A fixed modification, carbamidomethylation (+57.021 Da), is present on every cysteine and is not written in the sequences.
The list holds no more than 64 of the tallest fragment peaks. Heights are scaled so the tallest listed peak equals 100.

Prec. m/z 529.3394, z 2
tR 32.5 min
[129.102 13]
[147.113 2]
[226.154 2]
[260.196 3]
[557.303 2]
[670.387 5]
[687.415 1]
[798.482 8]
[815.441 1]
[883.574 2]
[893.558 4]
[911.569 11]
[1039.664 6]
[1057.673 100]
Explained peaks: 147.113 -> y1; 260.196 -> y2; 557.303 -> b5; 670.387 -> b6; 798.482 -> b7; 911.569 -> b8; 129.102 -> y1-H2O; 893.558 -> b8-H2O; 883.574 -> a8; 1057.673 -> parent
Shortlist:
- RIASELKLK (secure, 99%)
Elemental formula: C47H88N14O13
Mass error: -1.2 ppm
Intensity explained: 94%
Organism: Homo sapiens
Observed mass: 1056.664 Da

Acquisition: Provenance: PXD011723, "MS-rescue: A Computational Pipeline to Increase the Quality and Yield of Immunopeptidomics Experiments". Biological source: Homo sapiens. Sample conditions: strain: Jurkat; material: cells; health: T-cell acute lymphoblastic leukemia; treatment: lysis with Triton X-100; dose: 0.113% (w/v); detergent concentration: high relative to critical micelle concentration; extract: HLA class I immunoprecipitation (W6/32); fraction: pooled odd fractions. The workflow contained no protease digestion step. Acquisition instrument: Orbitrap Fusion Lumos.